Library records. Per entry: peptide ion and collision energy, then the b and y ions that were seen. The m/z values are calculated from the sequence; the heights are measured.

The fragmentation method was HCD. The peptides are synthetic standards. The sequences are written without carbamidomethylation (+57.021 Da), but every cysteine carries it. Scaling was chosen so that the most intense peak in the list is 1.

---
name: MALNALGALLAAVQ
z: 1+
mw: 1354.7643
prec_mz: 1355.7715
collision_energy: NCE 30
Mz: [147.076, 203.085, 316.169, 430.212, 501.249, 614.333, 671.354, 742.392, 855.476, 968.560, 1039.597, 1110.634]
rel: [0.041, 0.041, 0.093, 0.155, 0.536, 0.258, 0.196, 0.948, 1.000, 0.351, 0.289, 0.134]
annotation: ["y(1)", "b(2)", "b(3)", "b(4)", "b(5)", "b(6)", "b(7)", "b(8)", "b(9)", "b(10)", "b(11)", "b(12)"]

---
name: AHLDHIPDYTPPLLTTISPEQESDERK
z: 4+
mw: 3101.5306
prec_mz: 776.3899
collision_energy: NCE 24
Mz: [209.103, 344.182, 432.257, 450.222, 531.754, 559.260, 574.273, 582.278, 602.776, 614.986, 630.804, 634.315, 647.337, 659.318, 681.020, 687.357, 709.842, 735.872, 760.365, 792.414, 806.067, 816.907, 873.449, 899.437, 921.976, 965.485, 970.502, 1021.026, 1062.500, 1102.558, 1117.512, 1163.548, 1204.544, 1208.598]
rel: [0.040, 0.030, 0.020, 0.040, 0.070, 0.050, 0.080, 0.180, 0.040, 0.020, 0.050, 0.010, 1.000, 0.010, 0.030, 0.210, 0.030, 0.030, 0.080, 0.020, 0.150, 0.050, 0.020, 0.020, 0.220, 0.020, 0.440, 0.030, 0.030, 0.020, 0.040, 0.160, 0.030, 0.050]
annotation: ["b(2)", "b(6)++", "y(3)", "b(8)++", "b(9)++", "y(9)++", "b(5)", "b(10)++", "y(10)++", "y(16)+++", "b(11)++", "y(5)", "y(17)+++", "y(11)++", "y(18)+++", "b(6)", "y(12)++", "b(13)++", "y(13)++", "b(14)++", "y(21)+++", "y(14)++", "y(15)++", "b(8)", "y(16)++", "y(25)+++", "y(17)++", "y(18)++", "b(9)", "y(19)++", "y(9)", "b(10)", "y(10)", "y(21)++"]

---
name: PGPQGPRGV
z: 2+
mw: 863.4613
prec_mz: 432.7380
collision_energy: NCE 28
Mz: [155.081, 175.108, 252.134, 307.174, 345.688, 355.701, 374.198, 380.193, 384.212, 428.262, 437.214, 485.283, 613.342, 710.394, 767.416]
rel: [0.190, 0.010, 0.010, 0.020, 0.040, 1.000, 0.010, 0.080, 0.180, 0.110, 0.020, 0.530, 0.190, 0.320, 0.730]
annotation: ["b(2)", "y(2)", "b(3)", "y(6)++", "b(7)++", "y(7)++", "b(8)++", "b(4)", "y(8)++", "y(4)", "b(5)", "y(5)", "y(6)", "y(7)", "y(8)"]

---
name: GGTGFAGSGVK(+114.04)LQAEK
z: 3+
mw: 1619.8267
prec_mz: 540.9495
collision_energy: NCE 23
Mz: [115.050, 147.113, 216.098, 273.119, 276.155, 347.193, 415.740, 420.188, 475.251, 493.785, 537.301, 565.812, 588.335, 601.330, 674.865, 703.375, 737.868, 753.899, 791.368, 830.473]
rel: [0.070, 0.120, 0.130, 0.040, 0.040, 0.120, 0.250, 0.050, 0.140, 0.110, 0.060, 0.280, 0.270, 0.610, 0.500, 1.000, 0.040, 0.220, 0.040, 0.250]
annotation: ["b(2)", "y(1)", "b(3)", "b(4)", "y(2)", "y(3)", "y(6)++", "b(5)", "y(4)", "y(8)++", "y(9)++", "y(10)++", "y(5)", "y(11)++", "y(12)++", "y(13)++", "b(15)++", "y(14)++", "b(10)", "y(6)"]

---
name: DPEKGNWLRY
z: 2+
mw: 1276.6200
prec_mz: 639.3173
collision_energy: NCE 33
Mz: [182.081, 213.087, 338.182, 342.130, 451.266, 468.756, 527.246, 533.277, 548.780, 581.804, 637.346]
rel: [0.320, 1.000, 0.490, 0.400, 0.370, 0.600, 0.100, 0.190, 0.090, 0.840, 0.530]
annotation: ["y(1)", "b(2)", "y(2)", "b(3)", "y(3)", "y(7)++", "b(5)", "y(8)++", "b(9)++", "y(9)++", "y(4)"]

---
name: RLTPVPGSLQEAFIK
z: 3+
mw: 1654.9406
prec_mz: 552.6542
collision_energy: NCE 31
Mz: [147.113, 186.124, 234.650, 260.197, 270.192, 371.240, 407.265, 424.747, 468.293, 478.302, 545.301, 567.361, 589.830, 607.345, 721.436, 735.404, 808.468, 848.488, 921.552, 935.520, 992.541, 1089.594]
rel: [0.090, 0.010, 0.090, 0.060, 0.040, 0.450, 0.050, 0.010, 0.030, 0.080, 0.570, 1.000, 0.010, 0.120, 0.060, 0.190, 0.100, 0.070, 0.020, 0.080, 0.170, 0.230]
annotation: ["y(1)", "b(3)++", "b(4)++", "y(2)", "b(2)", "b(3)", "y(3)", "y(7)++", "b(4)", "y(4)", "y(10)++", "b(5)", "b(11)++", "y(5)", "b(7)", "y(6)", "b(8)", "y(7)", "b(9)", "y(8)", "y(9)", "y(10)"]

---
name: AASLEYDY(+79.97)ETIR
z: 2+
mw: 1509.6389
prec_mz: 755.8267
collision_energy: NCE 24
Mz: [143.081, 175.119, 230.114, 288.203, 343.198, 389.251, 472.240, 518.293, 520.210, 584.732, 635.304, 641.274, 684.790, 720.308, 750.330, 761.323, 876.350, 993.360, 1039.413, 1122.403, 1168.456, 1281.540, 1368.572]
rel: [0.060, 0.070, 0.170, 0.040, 0.100, 0.050, 0.190, 0.060, 0.050, 0.080, 0.040, 0.160, 0.260, 0.050, 0.030, 0.120, 0.380, 0.010, 1.000, 0.010, 0.460, 0.080, 0.050]
annotation: ["b(2)", "y(1)", "b(3)", "y(2)", "b(4)", "y(3)", "b(5)", "y(4)", "y(7)++", "y(8)++", "b(6)", "y(9)++", "y(10)++", "y(11)++", "b(7)", "y(5)", "y(6)", "b(8)", "y(7)", "b(9)", "y(8)", "y(9)", "y(10)"]